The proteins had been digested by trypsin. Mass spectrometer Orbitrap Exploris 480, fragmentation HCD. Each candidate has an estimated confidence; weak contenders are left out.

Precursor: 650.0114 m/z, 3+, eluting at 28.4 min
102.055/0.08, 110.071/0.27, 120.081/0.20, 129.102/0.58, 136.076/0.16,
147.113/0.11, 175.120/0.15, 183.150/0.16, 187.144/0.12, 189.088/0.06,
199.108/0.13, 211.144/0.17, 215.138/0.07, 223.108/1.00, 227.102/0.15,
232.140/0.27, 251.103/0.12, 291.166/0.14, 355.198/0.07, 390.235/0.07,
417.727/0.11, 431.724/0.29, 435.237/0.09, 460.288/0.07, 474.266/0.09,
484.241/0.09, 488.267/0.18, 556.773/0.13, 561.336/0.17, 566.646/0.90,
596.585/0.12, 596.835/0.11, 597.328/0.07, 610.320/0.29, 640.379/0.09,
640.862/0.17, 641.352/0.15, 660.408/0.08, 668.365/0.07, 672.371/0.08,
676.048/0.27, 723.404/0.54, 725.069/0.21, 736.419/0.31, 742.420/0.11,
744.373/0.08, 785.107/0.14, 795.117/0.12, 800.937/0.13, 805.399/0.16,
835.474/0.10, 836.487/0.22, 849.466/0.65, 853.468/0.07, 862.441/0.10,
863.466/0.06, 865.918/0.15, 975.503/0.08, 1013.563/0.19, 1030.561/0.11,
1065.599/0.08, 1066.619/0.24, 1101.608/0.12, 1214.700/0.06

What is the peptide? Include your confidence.
- SYPEKEIAGHIIGYVGSK (confident)

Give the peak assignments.
y1 = 147.113, y3 = 291.166, y4 = 390.235, y6 = 610.320, y7 = 723.404, y8 = 836.487, y10 = 1030.561, y11 = 1101.608, y12 = 1214.700, y13^2+ = 672.371, y14^2+ = 736.419, y15^2+ = 800.937, y16^2+ = 849.466, y16^3+ = 566.646, b2 = 251.103, b10^2+ = 556.773, y1-H2O = 129.102, a2 = 223.108, internal-PEK = 355.198, internal-PEKE = 484.241, internal-PEKEI = 597.328, internal-PEKEIA = 668.365, E immonium = 102.055, H immonium = 110.071, Y immonium = 136.076